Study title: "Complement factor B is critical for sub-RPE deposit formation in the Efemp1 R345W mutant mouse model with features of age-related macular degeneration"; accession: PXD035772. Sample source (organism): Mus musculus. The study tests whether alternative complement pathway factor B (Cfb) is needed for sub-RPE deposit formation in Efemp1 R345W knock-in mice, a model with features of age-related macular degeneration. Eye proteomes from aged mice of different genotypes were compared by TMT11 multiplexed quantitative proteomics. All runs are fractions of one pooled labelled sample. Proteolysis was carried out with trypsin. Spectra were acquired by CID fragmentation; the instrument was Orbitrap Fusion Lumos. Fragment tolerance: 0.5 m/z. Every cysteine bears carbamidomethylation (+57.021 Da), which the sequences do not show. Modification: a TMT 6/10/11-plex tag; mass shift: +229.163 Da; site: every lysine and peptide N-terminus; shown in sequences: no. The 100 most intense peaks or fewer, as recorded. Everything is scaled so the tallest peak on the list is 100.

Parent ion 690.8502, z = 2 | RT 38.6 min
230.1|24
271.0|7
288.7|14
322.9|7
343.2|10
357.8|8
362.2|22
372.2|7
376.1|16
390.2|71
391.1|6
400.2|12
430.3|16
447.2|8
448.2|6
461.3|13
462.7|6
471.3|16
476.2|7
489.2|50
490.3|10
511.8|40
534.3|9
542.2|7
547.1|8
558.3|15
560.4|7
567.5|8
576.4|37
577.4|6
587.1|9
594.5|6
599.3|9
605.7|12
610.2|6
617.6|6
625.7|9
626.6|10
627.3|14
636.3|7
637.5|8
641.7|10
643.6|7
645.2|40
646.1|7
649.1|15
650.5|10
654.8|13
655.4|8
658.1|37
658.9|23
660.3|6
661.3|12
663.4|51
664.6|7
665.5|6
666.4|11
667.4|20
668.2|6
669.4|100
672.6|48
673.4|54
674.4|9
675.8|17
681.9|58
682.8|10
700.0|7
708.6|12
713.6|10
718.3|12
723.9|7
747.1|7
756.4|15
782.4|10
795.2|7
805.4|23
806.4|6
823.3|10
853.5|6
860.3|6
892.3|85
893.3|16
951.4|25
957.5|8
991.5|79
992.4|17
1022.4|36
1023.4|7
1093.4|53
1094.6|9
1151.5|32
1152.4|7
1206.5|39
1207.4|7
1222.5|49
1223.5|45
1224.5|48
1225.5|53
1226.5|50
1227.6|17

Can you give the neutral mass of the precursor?
Neutral mass = 2 × (m/z − 1.00728) = 1379.686 Da.

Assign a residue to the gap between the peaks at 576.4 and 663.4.
The spacing of 87.0 matches serine (S), whose residue mass is 87.0.

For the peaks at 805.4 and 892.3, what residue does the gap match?
Observed difference: 86.9. Matching residue: serine (S). Residue mass: 87.0.

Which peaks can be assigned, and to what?
* 430.3 = y4
* 558.3 = y5 +Q
* 718.3 = y6 +C
* 805.4 = y7 +S
* 892.3 = y8 +S
* 991.5 = y9 +V
* 390.2 = b1 +C
* 489.2 = b2 +V
* 576.4 = b3 +S
* 663.4 = b4 +S
* 823.3 = b5 +C
* 951.4 = b6 +Q
* 1022.4 = b7 +A
* 1093.4 = b8 +A
* 1206.5 = b9 +L
* 471.3 = b2-H2O
* 645.2 = b4-H2O
* 362.2 = a1
* 461.3 = a2
* 681.9 = p-H2O 2+
* 391.1 = b1 iso1
* 490.3 = b2 iso1
* 577.4 = b3 iso1
* 646.1 = b4-H2O iso1
* 664.6 = b4 iso1
* 806.4 = y7 iso1
* 893.3 = y8 iso1
* 992.4 = y9 iso1
* 1023.4 = b7 iso1
* 1094.6 = b8 iso1
* 1207.4 = b9 iso1

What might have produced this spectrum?
CVSSCQAALR
Probability: 99%

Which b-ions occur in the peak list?
b1, b2, b3, b4, b5, b6, b7, b8 and b9.